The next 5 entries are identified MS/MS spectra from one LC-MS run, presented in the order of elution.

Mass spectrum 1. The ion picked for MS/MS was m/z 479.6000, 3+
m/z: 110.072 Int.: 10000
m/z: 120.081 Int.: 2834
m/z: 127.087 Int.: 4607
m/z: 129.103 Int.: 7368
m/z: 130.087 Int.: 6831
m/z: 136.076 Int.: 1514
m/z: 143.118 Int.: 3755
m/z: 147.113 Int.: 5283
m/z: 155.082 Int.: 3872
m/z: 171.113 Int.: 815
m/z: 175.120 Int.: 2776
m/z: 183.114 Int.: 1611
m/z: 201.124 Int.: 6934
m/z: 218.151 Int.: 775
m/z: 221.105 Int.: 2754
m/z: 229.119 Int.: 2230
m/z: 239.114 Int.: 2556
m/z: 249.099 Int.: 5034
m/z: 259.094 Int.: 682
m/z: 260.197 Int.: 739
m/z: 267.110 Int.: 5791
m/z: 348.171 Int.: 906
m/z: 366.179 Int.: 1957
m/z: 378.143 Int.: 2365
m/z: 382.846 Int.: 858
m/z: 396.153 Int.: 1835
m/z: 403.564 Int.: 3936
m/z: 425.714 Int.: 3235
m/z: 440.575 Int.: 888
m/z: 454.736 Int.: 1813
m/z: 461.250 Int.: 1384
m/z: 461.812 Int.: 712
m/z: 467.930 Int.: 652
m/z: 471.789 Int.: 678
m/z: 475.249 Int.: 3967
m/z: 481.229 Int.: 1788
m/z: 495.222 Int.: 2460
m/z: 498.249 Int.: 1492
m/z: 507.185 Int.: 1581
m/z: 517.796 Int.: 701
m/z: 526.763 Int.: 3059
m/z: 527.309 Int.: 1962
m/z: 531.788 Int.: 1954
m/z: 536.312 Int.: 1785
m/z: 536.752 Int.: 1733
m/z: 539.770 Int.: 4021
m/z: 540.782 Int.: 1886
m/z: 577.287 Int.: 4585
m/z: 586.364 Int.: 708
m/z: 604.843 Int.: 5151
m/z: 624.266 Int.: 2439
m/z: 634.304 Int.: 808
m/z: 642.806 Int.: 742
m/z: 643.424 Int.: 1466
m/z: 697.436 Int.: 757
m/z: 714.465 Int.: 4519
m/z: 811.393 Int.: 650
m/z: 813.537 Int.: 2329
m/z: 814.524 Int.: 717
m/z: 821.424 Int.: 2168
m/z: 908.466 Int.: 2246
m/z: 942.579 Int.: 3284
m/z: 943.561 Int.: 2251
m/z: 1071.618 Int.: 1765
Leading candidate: VEHEEVAQRVIK
Posterior probability: 99%
Order not fixed by the main ion series: V1-E2, Q8-R9
Ion assignments:
147.113 y1
260.197 y2
643.424 y5
714.465 y6
813.537 y7
942.579 y8
471.789 y8^2+
1071.618 y9
536.312 y9^2+
604.843 y10^2+
403.564 y10^3+
229.119 b2
366.179 b3
495.222 b4
624.266 b5
539.770 b9^2+
129.103 y1-18
130.087 y1-17
697.436 y6-17
527.309 y9-18^2+
348.171 b3-18
201.124 a2
143.118 internal-VA-28
171.113 internal-VA
239.114 internal-EH-28
249.099 internal-EH-18
259.094 internal-EE
267.110 internal-EH
378.143 internal-EHE-18
396.153 internal-EHE
110.072 imm. H

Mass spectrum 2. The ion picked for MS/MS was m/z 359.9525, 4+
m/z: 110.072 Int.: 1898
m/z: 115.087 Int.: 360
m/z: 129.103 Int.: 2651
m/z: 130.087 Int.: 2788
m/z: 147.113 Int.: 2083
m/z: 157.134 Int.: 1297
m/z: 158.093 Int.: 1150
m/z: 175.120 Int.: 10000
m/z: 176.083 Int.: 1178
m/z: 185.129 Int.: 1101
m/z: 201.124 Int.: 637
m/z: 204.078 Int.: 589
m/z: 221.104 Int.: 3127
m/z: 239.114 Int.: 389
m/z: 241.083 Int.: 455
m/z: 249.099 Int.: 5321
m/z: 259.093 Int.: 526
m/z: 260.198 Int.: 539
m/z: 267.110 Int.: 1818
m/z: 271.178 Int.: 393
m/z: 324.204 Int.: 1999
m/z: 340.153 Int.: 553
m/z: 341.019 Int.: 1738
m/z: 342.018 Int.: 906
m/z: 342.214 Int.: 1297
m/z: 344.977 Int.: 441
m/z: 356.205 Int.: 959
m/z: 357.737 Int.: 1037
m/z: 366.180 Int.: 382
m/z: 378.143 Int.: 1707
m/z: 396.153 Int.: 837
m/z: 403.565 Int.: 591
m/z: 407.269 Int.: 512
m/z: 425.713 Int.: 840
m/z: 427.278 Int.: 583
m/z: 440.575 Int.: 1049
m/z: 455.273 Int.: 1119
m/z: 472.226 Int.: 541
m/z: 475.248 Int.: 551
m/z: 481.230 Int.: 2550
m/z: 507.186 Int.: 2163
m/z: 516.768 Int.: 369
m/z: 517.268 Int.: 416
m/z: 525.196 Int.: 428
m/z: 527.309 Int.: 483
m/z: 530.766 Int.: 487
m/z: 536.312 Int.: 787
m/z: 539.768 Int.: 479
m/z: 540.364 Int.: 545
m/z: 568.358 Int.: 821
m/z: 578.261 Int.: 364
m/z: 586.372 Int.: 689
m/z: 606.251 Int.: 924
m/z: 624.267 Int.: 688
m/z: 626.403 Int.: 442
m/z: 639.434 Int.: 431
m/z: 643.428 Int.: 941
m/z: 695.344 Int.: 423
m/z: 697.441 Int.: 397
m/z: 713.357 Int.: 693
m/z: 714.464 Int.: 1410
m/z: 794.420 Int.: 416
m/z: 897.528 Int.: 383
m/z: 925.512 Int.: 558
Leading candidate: VEHEEVAQRVIK
Posterior probability: 99%
Order not fixed by the main ion series: V1-E2, Q8-R9
Ion assignments:
147.113 y1
260.198 y2
643.428 y5
714.464 y6
357.737 y6^2+
407.269 y7^2+
536.312 y9^2+
403.565 y10^3+
366.180 b3
624.267 b5
539.768 b9^2+
129.103 y1-18
130.087 y1-17
626.403 y5-17
697.441 y6-17
527.309 y9-18^2+
606.251 b5-18
530.766 b9-18^2+
201.124 a2
356.205 internal-AQR
378.143 internal-EHE-18
396.153 internal-EHE
455.273 internal-VAQR
525.196 internal-EHEE
110.072 imm. H

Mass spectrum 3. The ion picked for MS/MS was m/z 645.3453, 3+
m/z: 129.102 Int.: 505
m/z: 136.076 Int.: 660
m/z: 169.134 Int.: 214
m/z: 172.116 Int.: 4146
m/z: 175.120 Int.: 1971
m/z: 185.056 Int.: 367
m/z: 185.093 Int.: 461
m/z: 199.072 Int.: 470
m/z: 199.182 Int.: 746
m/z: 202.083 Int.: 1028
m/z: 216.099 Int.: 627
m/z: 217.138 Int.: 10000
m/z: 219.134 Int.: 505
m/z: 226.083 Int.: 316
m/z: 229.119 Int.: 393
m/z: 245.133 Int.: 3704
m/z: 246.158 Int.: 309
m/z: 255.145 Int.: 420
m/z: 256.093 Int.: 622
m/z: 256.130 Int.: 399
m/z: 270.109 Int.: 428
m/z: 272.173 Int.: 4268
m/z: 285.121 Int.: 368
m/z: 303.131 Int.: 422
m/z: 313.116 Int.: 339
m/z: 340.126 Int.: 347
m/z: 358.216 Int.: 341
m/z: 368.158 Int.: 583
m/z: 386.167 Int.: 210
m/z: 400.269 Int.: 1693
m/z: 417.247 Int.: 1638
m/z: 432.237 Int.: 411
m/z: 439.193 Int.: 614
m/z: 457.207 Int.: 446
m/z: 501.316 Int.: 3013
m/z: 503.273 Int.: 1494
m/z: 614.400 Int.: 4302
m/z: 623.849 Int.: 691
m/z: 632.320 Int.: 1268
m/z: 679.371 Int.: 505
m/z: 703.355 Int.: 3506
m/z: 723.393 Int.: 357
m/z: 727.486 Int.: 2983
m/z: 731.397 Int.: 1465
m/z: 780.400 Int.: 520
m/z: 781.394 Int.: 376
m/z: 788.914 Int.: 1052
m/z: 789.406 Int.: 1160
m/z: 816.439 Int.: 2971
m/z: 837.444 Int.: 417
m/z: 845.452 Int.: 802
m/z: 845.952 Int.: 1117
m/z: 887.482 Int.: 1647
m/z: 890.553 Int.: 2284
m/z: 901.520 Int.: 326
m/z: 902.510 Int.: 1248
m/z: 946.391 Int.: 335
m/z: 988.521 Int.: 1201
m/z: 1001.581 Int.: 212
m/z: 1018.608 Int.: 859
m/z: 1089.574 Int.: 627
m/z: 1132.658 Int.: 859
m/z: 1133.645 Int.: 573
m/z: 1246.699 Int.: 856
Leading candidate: MLIDSQNNQYILTKPR
Posterior probability: 99%
Order not fixed by the main ion series: M1-L2, S5-Q6
Ion assignments:
175.120 y1
272.173 y2
400.269 y3
501.316 y4
614.400 y5
727.486 y6
890.553 y7
1018.608 y8
1132.658 y9
1246.699 y10
623.849 y10^2+
731.397 y12^2+
788.914 y13^2+
845.452 y14^2+
245.133 b2
358.216 b3
255.145 y2-17
1001.581 y8-17
679.371 y11-17^2+
780.400 y13-17^2+
217.138 a2
216.099 internal-SQ
229.119 internal-ID
136.076 imm. Y
845.952 y14^2+ iso1

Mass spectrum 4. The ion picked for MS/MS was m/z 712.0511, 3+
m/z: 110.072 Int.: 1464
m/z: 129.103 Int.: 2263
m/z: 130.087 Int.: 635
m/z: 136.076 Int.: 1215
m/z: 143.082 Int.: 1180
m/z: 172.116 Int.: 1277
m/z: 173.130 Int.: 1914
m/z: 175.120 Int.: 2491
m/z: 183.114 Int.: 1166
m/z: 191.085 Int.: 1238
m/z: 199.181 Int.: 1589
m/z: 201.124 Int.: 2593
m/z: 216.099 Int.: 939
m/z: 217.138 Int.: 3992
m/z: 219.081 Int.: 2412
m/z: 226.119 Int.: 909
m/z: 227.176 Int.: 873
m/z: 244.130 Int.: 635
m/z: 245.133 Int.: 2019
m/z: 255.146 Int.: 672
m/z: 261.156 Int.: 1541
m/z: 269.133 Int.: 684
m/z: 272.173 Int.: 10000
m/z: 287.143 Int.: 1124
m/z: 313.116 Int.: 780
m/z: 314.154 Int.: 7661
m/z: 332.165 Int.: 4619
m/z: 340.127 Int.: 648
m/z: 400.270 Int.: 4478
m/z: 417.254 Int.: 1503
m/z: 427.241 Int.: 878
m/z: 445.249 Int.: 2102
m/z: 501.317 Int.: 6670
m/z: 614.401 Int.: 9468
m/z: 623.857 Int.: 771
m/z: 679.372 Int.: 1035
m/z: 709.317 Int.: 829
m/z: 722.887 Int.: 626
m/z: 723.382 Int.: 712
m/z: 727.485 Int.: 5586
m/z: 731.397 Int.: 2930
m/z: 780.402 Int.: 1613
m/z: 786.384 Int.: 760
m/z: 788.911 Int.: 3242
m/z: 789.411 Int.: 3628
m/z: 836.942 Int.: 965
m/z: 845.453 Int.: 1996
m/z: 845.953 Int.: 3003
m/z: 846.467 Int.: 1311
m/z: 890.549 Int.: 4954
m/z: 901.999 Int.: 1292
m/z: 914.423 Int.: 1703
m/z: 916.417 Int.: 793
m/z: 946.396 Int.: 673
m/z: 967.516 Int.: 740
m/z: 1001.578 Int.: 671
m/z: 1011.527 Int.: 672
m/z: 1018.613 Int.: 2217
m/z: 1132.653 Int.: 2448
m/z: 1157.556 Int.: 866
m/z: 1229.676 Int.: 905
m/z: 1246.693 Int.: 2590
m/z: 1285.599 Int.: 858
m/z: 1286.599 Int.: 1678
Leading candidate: LSMLIDSQNNQYILTKPR
Posterior probability: 99%
Order not fixed by the main ion series: L1-S2, S7-Q8
Ion assignments:
175.120 y1
272.173 y2
400.270 y3
501.317 y4
614.401 y5
727.485 y6
890.549 y7
1018.613 y8
1132.653 y9
1246.693 y10
623.857 y10^2+
731.397 y12^2+
788.911 y13^2+
845.453 y14^2+
901.999 y15^2+
967.516 y16^2+
201.124 b2
332.165 b3
445.249 b4
255.146 y2-17
1001.578 y8-17
1229.676 y10-17
679.372 y11-17^2+
722.887 y12-17^2+
780.402 y13-17^2+
836.942 y14-17^2+
183.114 b2-18
314.154 b3-18
427.241 b4-18
173.130 a2
417.254 a4
191.085 internal-SM-28
199.181 internal-LI-28
216.099 internal-SQ
217.138 internal-ML-28
219.081 internal-SM
227.176 internal-LI
245.133 internal-ML
136.076 imm. Y
723.382 y12-17^2+ iso1
789.411 y13^2+ iso1
845.953 y14^2+ iso1

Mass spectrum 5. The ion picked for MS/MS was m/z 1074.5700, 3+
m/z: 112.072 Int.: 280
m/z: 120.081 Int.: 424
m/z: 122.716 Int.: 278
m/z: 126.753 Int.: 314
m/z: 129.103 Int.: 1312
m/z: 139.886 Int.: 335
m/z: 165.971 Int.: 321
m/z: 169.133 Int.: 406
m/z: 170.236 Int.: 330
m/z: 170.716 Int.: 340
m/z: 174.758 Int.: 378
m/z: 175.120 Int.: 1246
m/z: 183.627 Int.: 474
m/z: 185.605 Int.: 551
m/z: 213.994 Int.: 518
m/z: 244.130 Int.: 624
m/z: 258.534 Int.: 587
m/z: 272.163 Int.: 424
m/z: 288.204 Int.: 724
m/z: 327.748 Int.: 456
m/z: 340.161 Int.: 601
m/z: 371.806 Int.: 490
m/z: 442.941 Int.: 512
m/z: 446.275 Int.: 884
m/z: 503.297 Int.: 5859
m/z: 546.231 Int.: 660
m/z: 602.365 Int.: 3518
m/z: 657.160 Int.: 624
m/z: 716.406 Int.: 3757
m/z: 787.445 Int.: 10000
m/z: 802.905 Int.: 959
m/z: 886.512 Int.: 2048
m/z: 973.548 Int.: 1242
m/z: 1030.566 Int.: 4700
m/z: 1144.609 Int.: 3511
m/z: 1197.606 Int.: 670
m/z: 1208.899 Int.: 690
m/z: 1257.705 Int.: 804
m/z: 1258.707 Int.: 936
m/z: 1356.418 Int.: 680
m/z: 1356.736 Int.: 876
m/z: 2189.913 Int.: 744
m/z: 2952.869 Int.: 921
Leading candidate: GELC(cam)LSM(ox)ASFLKGITAAVVINGSVANVGGTLR
Posterior probability: 90%
Order not fixed by the main ion series: G1-V19, G29-T30
Ion assignments:
175.120 y1
288.204 y2
446.275 y4
503.297 y5
602.365 y6
716.406 y7
787.445 y8
886.512 y9
973.548 y10
1030.566 y11
1144.609 y12
1257.705 y13
272.163 a3
244.130 internal-TAA
120.081 imm. F
1258.707 y13 iso1

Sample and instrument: The sample material stems from Homo sapiens. Fragment ions were generated by HCD.